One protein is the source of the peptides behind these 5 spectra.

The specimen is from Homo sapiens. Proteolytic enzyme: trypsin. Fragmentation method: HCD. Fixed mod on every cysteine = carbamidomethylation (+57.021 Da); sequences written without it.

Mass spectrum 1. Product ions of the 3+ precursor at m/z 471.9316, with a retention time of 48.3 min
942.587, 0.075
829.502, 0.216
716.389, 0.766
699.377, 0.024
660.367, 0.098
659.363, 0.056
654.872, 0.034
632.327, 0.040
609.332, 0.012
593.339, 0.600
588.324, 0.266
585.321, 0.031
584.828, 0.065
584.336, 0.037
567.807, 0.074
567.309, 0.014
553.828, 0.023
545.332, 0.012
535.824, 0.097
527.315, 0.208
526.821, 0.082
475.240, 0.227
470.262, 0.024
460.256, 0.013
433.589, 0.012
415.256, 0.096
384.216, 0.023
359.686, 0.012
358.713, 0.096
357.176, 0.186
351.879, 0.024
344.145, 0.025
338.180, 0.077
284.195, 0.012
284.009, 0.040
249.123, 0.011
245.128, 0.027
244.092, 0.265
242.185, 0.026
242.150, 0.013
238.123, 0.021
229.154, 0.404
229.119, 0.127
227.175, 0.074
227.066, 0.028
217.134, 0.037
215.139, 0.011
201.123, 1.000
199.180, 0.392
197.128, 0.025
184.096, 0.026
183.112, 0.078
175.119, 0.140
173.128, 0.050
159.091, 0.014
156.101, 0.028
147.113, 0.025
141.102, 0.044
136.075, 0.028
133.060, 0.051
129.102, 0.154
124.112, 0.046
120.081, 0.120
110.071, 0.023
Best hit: DLDQLIKIHYR (confidence 99%)
Annotated peaks: 175.119 [y(1)] | 338.180 [y(2)] | 475.240 [y(3)] | 238.123 [y(3)^2+] | 588.324 [y(4)] | 358.713 [y(5)^2+] | 829.502 [y(6)] | 415.256 [y(6)^2+] | 942.587 [y(7)] | 535.824 [y(8)^2+] | 593.339 [y(9)^2+] | 433.589 [y(10)^3+] | 229.119 [b(2)] | 344.145 [b(3)] | 527.315 [y(8)-17^2+] | 584.336 [y(9)-18^2+] | 584.828 [y(9)-17^2+] | 201.123 [a(2)] | 199.180 [int LI-28] | 227.175 [int LI] | 242.150 [int QL] | 242.185 [int IK] | 244.092 [int DQ] | 357.176 [int LDQ] | 470.262 [int LDQL] | 110.071 [H immonium] | 136.075 [Y immonium]

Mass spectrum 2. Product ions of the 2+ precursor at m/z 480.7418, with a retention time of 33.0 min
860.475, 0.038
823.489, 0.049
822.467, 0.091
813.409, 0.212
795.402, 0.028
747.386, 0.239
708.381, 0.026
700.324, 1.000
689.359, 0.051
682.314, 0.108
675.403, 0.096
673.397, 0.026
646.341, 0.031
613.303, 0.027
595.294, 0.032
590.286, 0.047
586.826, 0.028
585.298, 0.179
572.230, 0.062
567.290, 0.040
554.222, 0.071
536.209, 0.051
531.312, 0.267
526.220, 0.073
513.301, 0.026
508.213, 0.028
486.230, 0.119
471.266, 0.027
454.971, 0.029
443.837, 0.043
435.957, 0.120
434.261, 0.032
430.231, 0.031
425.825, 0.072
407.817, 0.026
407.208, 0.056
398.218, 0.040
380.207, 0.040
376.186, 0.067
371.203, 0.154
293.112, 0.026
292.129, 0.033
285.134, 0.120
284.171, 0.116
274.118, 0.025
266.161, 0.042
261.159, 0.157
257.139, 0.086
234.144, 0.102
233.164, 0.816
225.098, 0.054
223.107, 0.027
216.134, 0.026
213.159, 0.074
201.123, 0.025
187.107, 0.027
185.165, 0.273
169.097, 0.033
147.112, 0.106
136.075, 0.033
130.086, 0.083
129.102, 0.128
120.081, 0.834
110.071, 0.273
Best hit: FLDVN(deam)SHK (confidence 99%)
Annotated peaks: 147.112 [y(1)] | 284.171 [y(2)] | 371.203 [y(3)] | 486.230 [y(4)] | 585.298 [y(5)] | 700.324 [y(6)] | 813.409 [y(7)] | 407.208 [y(7)^2+] | 261.159 [b(2)] | 376.186 [b(3)] | 590.286 [b(5)] | 129.102 [y(1)-18] | 130.086 [y(1)-17] | 266.161 [y(2)-18] | 567.290 [y(5)-18] | 682.314 [y(6)-18] | 795.402 [y(7)-18] | 233.164 [a(2)] | 225.098 [int SH] | 110.071 [H immonium] | 120.081 [F immonium]

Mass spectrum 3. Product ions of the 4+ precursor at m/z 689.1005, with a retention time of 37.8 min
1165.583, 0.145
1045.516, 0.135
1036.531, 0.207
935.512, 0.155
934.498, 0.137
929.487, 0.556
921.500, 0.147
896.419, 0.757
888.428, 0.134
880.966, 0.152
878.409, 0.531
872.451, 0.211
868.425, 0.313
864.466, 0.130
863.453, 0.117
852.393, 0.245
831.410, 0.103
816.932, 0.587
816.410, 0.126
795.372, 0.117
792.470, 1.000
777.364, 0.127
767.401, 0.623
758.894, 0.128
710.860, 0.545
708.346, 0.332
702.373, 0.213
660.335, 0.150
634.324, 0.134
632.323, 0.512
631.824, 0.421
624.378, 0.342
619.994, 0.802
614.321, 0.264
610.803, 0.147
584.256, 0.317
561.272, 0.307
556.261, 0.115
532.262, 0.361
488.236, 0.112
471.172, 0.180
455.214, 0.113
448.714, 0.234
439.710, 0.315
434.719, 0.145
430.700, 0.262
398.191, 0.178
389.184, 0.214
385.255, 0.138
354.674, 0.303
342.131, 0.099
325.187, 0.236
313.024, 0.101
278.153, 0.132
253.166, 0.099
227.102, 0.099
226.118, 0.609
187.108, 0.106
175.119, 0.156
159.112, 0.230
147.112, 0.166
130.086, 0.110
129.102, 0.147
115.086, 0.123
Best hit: LRHGEDSTPQVLTEQQATKENLMK (confidence 99%)
Annotated peaks: 147.112 [y(1)] | 278.153 [y(2)] | 634.324 [y(5)] | 863.453 [y(7)] | 934.498 [y(8)] | 660.335 [y(11)^2+] | 710.860 [y(12)^2+] | 767.401 [y(13)^2+] | 816.932 [y(14)^2+] | 880.966 [y(15)^2+] | 929.487 [y(16)^2+] | 619.994 [y(16)^3+] | 708.346 [b(6)] | 354.674 [b(6)^2+] | 795.372 [b(7)] | 398.191 [b(7)^2+] | 896.419 [b(8)] | 448.714 [b(8)^2+] | 561.272 [b(10)^2+] | 610.803 [b(11)^2+] | 129.102 [y(1)-18] | 130.086 [y(1)-17] | 758.894 [y(13)-17^2+] | 872.451 [y(15)-17^2+] | 253.166 [b(2)-17] | 777.364 [b(7)-18] | 389.184 [b(7)-18^2+] | 878.409 [b(8)-18] | 439.710 [b(8)-18^2+] | 488.236 [b(9)-18^2+] | 868.425 [a(8)] | 226.118 [int PQ] | 325.187 [int PQV]

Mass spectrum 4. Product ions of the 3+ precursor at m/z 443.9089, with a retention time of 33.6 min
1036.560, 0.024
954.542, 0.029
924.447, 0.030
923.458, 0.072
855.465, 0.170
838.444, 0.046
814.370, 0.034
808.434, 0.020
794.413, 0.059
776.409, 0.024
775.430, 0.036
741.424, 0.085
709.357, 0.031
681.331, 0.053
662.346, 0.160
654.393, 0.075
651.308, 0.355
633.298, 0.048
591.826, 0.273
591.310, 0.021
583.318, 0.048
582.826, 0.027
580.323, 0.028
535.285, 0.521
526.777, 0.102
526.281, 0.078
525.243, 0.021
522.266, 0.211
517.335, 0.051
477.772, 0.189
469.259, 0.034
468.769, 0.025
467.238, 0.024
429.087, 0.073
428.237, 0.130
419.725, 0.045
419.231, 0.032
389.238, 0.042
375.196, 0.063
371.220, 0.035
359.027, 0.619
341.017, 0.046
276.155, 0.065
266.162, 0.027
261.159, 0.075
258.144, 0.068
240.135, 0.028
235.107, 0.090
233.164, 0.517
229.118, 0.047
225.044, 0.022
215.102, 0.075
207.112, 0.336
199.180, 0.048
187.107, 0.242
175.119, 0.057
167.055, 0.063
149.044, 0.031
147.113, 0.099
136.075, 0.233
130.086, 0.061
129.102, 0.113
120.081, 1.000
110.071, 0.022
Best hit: FLDVNSHKIEK (confidence 99%)
Annotated peaks: 147.113 [y(1)] | 276.155 [y(2)] | 389.238 [y(3)] | 517.335 [y(4)] | 654.393 [y(5)] | 741.424 [y(6)] | 371.220 [y(6)^2+] | 855.465 [y(7)] | 428.237 [y(7)^2+] | 954.542 [y(8)] | 477.772 [y(8)^2+] | 535.285 [y(9)^2+] | 591.826 [y(10)^2+] | 261.159 [b(2)] | 129.102 [y(1)-18] | 130.086 [y(1)-17] | 258.144 [y(2)-18] | 838.444 [y(7)-17] | 419.231 [y(7)-18^2+] | 419.725 [y(7)-17^2+] | 468.769 [y(8)-18^2+] | 469.259 [y(8)-17^2+] | 526.281 [y(9)-18^2+] | 526.777 [y(9)-17^2+] | 582.826 [y(10)-18^2+] | 583.318 [y(10)-17^2+] | 924.447 [b(8)-17] | 1036.560 [b(9)-18] | 233.164 [a(2)] | 187.107 [int DV-28] | 215.102 [int DV] | 229.118 [int LD] | 266.162 [int HK] | 467.238 [int NSHK] | 110.071 [H immonium] | 120.081 [F immonium]

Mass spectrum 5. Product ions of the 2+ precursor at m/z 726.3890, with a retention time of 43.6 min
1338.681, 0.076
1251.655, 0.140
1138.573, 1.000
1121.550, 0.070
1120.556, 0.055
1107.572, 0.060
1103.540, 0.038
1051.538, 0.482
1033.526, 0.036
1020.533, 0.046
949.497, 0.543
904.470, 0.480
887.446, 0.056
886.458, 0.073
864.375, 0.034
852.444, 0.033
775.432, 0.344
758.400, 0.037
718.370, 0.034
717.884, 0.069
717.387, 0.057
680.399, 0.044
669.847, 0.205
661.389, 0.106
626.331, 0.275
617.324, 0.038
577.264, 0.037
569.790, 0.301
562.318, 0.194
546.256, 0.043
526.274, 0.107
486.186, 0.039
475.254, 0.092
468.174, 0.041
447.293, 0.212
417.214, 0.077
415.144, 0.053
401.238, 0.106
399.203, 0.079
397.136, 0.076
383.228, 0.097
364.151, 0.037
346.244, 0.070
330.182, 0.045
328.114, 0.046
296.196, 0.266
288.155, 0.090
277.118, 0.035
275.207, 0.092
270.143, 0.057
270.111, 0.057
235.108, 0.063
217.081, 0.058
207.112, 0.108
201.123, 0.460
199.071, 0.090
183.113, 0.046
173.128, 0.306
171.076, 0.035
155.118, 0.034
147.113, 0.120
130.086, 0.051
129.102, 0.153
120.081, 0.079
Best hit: LSISFENVDTAKK (confidence 99%)
Annotated peaks: 147.113 [y(1)] | 275.207 [y(2)] | 346.244 [y(3)] | 447.293 [y(4)] | 562.318 [y(5)] | 661.389 [y(6)] | 775.432 [y(7)] | 904.470 [y(8)] | 1051.538 [y(9)] | 526.274 [y(9)^2+] | 1138.573 [y(10)] | 569.790 [y(10)^2+] | 1251.655 [y(11)] | 626.331 [y(11)^2+] | 1338.681 [y(12)] | 669.847 [y(12)^2+] | 201.123 [b(2)] | 401.238 [b(4)] | 129.102 [y(1)-18] | 130.086 [y(1)-17] | 758.400 [y(7)-17] | 886.458 [y(8)-18] | 887.446 [y(8)-17] | 1033.526 [y(9)-18] | 1120.556 [y(10)-18] | 1121.550 [y(10)-17] | 617.324 [y(11)-18^2+] | 183.113 [b(2)-18] | 296.196 [b(3)-18] | 383.228 [b(4)-18] | 173.128 [a(2)] | 717.387 [prec-18^2+] | 199.071 [int DT-18] | 207.112 [int SF-28] | 217.081 [int DT] | 235.108 [int SF] | 270.143 [int SIS-18] | 277.118 [int FE] | 288.155 [int SIS] | 364.151 [int SFE] | 120.081 [F immonium] | 717.884 [prec-18^2+ isotope]

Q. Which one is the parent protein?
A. Gamma-tubulin complex component 5 (TUBGCP5, Q96RT8).

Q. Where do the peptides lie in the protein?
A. FLDVNSHK (53-60), FLDVNSHKIEK (53-63), LRHGEDSTPQVLTEQQATKENLMK (604-627), LSISFENVDTAKK (777-789), DLDQLIKIHYR (922-932).

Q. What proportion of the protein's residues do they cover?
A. 6% (59 of 1024 residues).